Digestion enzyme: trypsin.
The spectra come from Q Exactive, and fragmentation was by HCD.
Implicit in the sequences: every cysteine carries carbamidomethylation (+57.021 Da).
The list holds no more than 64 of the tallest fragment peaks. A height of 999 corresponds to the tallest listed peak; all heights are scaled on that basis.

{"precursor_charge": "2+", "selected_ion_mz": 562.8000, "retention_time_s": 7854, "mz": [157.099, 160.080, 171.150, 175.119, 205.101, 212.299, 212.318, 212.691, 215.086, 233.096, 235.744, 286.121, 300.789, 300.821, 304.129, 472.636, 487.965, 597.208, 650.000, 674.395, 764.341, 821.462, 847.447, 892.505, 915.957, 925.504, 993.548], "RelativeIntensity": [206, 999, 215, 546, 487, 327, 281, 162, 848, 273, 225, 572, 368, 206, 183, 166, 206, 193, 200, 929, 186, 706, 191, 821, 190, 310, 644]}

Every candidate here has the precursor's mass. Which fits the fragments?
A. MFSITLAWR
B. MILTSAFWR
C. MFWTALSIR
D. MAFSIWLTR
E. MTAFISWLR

Choice E, MTAFISWLR.

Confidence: 99%
Assignments:
y5 674.395
b2-H2O 215.086
y7 892.505
y6 821.462
y8 993.548
b3-H2O 286.121
y1 175.119
a2 205.101
b2 233.096
b3 304.129